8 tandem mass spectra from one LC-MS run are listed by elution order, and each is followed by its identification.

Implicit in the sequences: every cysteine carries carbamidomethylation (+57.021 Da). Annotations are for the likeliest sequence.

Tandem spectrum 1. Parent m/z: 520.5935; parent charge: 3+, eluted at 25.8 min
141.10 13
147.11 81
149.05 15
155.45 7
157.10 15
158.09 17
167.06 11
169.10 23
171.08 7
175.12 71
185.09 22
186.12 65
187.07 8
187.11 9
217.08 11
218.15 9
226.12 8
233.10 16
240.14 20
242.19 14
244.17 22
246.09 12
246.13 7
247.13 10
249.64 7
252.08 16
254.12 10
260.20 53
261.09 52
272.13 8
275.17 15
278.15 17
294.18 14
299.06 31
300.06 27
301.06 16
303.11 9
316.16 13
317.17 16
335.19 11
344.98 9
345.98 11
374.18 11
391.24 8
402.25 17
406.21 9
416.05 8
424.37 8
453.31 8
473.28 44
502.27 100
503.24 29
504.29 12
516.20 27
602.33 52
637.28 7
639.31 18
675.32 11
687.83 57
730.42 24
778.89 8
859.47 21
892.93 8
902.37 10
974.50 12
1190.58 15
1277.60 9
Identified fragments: {"175.12": "y1 +R", "402.25": "y4 +GGL", "473.28": "y5 +A", "602.33": "y6 +E", "730.42": "y7 +K", "859.47": "y8 +E", "974.50": "y9 +D", "1190.58": "y11 +SE", "1277.60": "y12 +S", "639.31": "y12^2", "687.83": "y13^2 +P", "186.12": "b2 +GK", "158.09": "y1-NH3", "169.10": "b2-NH3", "272.13": "int. PSS", "516.20": "int. PSSED"}
Peptide: GKPSSEDEKEAGGLR (prob. 0.99)
Formula: C63H106N20O26
Precursor error: -0.0 ppm
Explained intensity: 35%
Protein match: Zinc transporter SLC39A7 (Slc39a7, Q6MGB4)

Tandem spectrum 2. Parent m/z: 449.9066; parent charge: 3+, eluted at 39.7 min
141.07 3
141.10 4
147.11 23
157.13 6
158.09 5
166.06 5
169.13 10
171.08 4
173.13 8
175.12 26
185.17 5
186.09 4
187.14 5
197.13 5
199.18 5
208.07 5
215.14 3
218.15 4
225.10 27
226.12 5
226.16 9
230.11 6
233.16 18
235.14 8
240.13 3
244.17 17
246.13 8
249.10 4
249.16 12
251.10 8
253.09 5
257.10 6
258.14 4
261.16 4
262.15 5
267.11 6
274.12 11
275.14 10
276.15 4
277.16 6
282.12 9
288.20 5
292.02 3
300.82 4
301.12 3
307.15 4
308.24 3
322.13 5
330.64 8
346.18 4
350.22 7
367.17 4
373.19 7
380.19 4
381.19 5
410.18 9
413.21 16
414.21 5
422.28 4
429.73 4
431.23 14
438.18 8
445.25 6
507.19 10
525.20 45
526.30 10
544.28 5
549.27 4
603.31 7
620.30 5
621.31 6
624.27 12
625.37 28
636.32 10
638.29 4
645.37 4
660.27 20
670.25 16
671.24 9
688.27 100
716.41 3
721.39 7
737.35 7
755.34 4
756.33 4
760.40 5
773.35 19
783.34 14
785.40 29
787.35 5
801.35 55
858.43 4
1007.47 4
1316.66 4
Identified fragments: {"147.11": "y1 +K", "244.17": "y2 +P", "721.39": "y6", "858.43": "y7 +H", "429.73": "y7^2", "544.28": "y9^2 +TQ", "261.16": "b2 +FL", "226.16": "y2-H2O", "773.35": "b6-NH3", "233.16": "a2"}
Peptide: FLTQHYDAKPK (prob. 0.90)
Formula: C63H94N16O17
Precursor error: -0.2 ppm
Explained intensity: 12%
Probable co-eluting peptide: LCVLHEK (2+, m/z 449.74): b2 274.12, y2 276.15, b3 373.19, y3 413.21, y4 526.30, y5 625.37, y6 785.40

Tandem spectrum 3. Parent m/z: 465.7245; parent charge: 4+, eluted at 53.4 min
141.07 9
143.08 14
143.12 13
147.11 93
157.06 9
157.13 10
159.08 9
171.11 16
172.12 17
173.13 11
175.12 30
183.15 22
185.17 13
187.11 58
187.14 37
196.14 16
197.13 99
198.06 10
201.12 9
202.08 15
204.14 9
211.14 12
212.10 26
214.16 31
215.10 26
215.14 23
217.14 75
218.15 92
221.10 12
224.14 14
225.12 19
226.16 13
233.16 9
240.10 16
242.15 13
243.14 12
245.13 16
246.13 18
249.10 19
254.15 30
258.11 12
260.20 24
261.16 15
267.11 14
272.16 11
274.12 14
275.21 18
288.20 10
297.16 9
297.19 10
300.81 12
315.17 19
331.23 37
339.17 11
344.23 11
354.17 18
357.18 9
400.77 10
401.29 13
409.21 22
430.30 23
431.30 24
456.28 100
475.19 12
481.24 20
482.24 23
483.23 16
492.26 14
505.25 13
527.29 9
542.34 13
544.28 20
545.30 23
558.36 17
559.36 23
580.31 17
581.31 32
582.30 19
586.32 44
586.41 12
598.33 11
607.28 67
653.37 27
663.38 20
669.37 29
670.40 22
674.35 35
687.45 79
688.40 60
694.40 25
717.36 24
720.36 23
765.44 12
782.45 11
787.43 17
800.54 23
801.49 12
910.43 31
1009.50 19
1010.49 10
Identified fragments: {"147.11": "y1 +K", "275.21": "y2 +K", "527.29": "y4 +HD", "598.33": "y5 +A", "669.37": "y6 +A", "782.45": "y7 +I", "202.08": "b2 +NS", "315.17": "b3 +L", "475.19": "b4 +C", "187.11": "y3-NH3^2", "580.31": "y5-H2O", "581.31": "y5-NH3", "765.44": "y7-NH3", "297.16": "b3-H2O"}
Peptide: NSLCIENSCIAAHDKK (prob. 0.90)
Formula: C75H126N24O27S2
Precursor error: +1.2 ppm
Explained intensity: 15%
Protein match: Transforming growth factor-beta-induced protein ig-h3 (Tgfbi, D4A8G5)
Probable co-eluting peptide: LGTLVGEDKYGNK (3+, m/z 465.25): b2 171.11, y2 261.16, b3 272.16, y4 481.24, y8 910.43, y9 1009.50

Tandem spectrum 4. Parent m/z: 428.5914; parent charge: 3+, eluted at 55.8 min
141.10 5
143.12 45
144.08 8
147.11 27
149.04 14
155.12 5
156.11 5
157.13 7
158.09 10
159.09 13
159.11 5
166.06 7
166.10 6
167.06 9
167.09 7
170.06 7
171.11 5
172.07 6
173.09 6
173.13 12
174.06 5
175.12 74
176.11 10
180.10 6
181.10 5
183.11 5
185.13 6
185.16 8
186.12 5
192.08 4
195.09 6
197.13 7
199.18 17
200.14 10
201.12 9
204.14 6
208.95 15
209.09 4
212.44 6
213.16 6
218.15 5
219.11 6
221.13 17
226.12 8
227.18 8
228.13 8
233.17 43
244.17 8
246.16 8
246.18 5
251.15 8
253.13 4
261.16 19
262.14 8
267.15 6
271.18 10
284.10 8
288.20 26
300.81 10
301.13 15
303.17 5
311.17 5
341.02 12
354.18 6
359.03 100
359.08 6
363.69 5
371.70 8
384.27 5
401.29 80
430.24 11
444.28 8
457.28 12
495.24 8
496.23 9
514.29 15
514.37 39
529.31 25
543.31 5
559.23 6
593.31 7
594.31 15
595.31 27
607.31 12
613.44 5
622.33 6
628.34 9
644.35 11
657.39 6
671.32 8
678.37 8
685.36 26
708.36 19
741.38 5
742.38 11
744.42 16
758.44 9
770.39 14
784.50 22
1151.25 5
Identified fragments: {"175.12": "y1 +R", "288.20": "y2 +L", "401.29": "y3 +L", "514.37": "y4 +I", "613.44": "y5 +V", "784.50": "y7 +GN", "200.14": "b2 +AK", "671.32": "b6", "770.39": "b7 +V", "158.09": "y1-NH3", "271.18": "y2-NH3", "183.11": "b2-NH3"}
Peptide: AKYHGNVILLR (prob. 0.99)
Formula: C59H98N18O14
Precursor error: +1.1 ppm
Explained intensity: 24%
Protein match: Fatty acid synthase (Fasn, P12785)

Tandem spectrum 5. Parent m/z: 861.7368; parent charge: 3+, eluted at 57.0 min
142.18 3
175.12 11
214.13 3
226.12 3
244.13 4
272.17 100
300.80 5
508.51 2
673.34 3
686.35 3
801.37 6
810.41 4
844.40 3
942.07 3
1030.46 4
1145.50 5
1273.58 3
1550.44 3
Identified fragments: {"175.12": "y1 +R", "272.17": "y2 +P", "686.35": "y6", "801.37": "y7 +D", "1145.50": "y10 +DTQ", "244.13": "b2 +KD", "810.41": "b7", "226.12": "b2-H2O"}
Peptide: KDTQTVHSNALNEDTQDELGDPR (prob. 0.90)
Formula: C104H167N33O44
Precursor error: +1.6 ppm
Explained intensity: 80%
Protein match: Alpha-2-macroglobulin receptor-associated protein (Lrpap1, Q99068)

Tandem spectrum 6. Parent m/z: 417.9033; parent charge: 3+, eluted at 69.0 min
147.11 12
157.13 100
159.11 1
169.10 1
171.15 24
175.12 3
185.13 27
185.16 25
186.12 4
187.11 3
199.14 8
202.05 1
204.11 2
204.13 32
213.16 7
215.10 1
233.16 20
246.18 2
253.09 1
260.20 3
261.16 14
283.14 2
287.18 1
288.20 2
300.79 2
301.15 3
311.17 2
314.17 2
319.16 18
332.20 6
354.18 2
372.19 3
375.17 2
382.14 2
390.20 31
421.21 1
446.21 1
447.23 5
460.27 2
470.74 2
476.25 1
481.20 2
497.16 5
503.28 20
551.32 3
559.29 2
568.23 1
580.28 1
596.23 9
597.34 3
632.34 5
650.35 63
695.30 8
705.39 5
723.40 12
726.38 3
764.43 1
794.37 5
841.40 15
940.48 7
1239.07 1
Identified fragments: {"147.11": "y1 +K", "246.18": "y2 +V", "460.27": "y4 +DV", "597.34": "y5 +H", "726.38": "y6 +E", "841.40": "y7 +D", "421.21": "y7^2", "940.48": "y8 +V", "470.74": "y8^2", "213.16": "b2 +LV", "185.16": "a2"}
Peptide: LVVVDEHDVVK (prob. 0.90)
Formula: C56H94N14O18
Precursor error: +0.8 ppm
Explained intensity: 14%
Protein match: 5'-AMP-activated protein kinase subunit gamma-1 (Prkag1, P80385)

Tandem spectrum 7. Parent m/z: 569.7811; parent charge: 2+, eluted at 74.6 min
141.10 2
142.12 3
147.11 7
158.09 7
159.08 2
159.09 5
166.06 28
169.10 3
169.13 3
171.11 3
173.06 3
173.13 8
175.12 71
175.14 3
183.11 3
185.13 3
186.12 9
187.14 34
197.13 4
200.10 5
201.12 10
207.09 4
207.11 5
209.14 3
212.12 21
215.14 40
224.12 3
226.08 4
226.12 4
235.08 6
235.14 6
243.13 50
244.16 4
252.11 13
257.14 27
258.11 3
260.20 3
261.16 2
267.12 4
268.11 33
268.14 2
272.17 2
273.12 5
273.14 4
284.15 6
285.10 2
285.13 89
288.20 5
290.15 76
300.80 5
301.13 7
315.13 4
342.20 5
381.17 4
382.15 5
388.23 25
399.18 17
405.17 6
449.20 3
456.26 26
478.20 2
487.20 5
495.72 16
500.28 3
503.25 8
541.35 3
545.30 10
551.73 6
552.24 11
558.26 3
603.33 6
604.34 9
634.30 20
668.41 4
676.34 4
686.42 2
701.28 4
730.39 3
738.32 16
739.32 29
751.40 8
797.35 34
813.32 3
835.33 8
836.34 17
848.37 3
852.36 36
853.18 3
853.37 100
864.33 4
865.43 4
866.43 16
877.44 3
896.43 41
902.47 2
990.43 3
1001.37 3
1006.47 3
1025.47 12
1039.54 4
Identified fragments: {"175.12": "y1 +R", "388.23": "y4 +GGV", "503.25": "y5 +D", "634.30": "y6 +M", "797.35": "y7 +Y", "399.18": "y7^2", "896.43": "y8 +V", "1025.47": "y9 +E", "243.13": "b2 +IE", "342.20": "b3 +V", "158.09": "y1-NH3", "215.14": "a2"}
Peptide: IEVYMDGGVR (prob. 0.99)
Formula: C49H79N13O16S
Precursor error: -1.1 ppm
Explained intensity: 27%
Protein match: 2-Hydroxyacid oxidase 2 (Hao2, Q07523)
Probable co-eluting peptide: FHNWFDDR (2+, m/z 568.75): b2 285.13, y2 290.15, y3 405.17, y4 552.24, y5 738.32, y6 852.36

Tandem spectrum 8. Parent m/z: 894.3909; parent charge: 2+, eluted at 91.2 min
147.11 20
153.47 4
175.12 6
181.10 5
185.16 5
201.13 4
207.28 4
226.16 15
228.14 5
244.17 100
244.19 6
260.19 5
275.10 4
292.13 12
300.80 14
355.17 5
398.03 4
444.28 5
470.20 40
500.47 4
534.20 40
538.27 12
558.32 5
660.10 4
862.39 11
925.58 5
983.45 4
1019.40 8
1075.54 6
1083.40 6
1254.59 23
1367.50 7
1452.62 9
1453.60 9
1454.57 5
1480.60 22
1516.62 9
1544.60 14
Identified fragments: {"147.11": "y1 +K", "244.17": "y2 +P", "444.28": "y4 +SL", "558.32": "y5 +N", "1254.59": "y10", "534.20": "b4", "1083.40": "b8", "1544.60": "b12", "226.16": "y2-H2O", "470.20": "b4-CH4SO", "1516.62": "a12", "862.39": "precursor-CH4SO^2", "201.13": "int. SL"}
Peptide: RM[+15.9949]DDPECYFNSLPK (prob. 0.90)
Formula: C76H114N20O26S2
Precursor error: +1.0 ppm
Explained intensity: 62%

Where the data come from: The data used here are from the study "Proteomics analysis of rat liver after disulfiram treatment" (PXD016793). Sample origin: Rattus norvegicus. The sample: strain: Sprague-Dawley; material: liver; treatment: disulfiram; dose: 100 mg/kg body weight; medium: standard diet; time: 12 weeks. Protein digestion was performed with trypsin. Acquisition details: instrument Q Exactive, fragmentation HCD.